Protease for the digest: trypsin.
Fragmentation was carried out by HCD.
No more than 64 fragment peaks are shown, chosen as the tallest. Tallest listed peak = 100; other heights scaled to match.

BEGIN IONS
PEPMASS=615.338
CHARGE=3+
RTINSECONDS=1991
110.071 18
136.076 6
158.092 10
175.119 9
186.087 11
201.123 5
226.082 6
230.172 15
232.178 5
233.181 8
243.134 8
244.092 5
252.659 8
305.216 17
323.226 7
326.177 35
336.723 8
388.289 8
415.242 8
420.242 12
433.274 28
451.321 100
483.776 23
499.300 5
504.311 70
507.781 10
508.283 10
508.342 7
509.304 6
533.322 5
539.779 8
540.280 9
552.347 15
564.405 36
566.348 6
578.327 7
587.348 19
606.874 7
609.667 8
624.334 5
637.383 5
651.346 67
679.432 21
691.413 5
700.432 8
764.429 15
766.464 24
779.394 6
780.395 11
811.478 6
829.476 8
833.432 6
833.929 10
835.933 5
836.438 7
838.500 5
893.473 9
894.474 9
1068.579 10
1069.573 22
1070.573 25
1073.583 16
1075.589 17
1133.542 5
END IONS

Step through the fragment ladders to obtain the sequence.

The precursor has m/z 615.338 and charge 3+, which gives a neutral mass of 1842.992 Da.

y ladder from the C-terminus, baseline water + proton = 19.018:
y1 451.321: +432.303 = K(+304.21)
y2 564.405: +113.084 = L/I
y3 679.432: +115.027 = D
y4 766.464: +87.032 = S
Gap from the last y ion to MH+: 1077.54 = a gap that this step does not resolve

b-ion series, N-terminus onward, starting at 1.007 (a proton):
b1 433.274: +432.267 = Q with the terminal +304.21
b2 504.311: +71.037 = A
b3 651.346: +147.035 = M(+15.99)
b4 764.429: +113.083 = L/I
b5 893.473: +129.044 = E

The complement of y 766.464 lies 185.07 from b 893.473: a gap, perhaps A + N, or G + Q

Putting the steps together: (tmtpro)-QAM(ox)LE<185.07>SDLK(tmtpro). This is not a full sequence. Any L could be I.

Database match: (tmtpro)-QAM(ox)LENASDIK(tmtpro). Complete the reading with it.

NA weighs 185.080, for the gap of 185.07.
Whole peptide: calculated 1843.001 Da, measured 1842.992.

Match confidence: 90%
Fragment matches:
| m/z | ion |
|---|---|
| 451.32 | y1 +K(tmtpro) |
| 564.41 | y2 +I |
| 679.43 | y3 +D |
| 766.46 | y4 +S |
| 433.27 | b1 +(tmtpro)-Q |
| 504.31 | b2 +A |
| 651.35 | b3 +M(ox) |
| 764.43 | b4 +L |
| 893.47 | b5 +E |
| 587.35 | b3-CH4SO |
| 700.43 | b4-CH4SO |
| 829.48 | b5-CH4SO |
| 609.67 | p-NH3+++ |
| 158.09 | internal NA-CO |
| 186.09 | internal NA |
| 226.08 | internal EN-H2O |
| 243.13 | internal LE |
| 244.09 | internal EN |
| 305.22 | whole tag |
| 894.47 | b5 iso1 |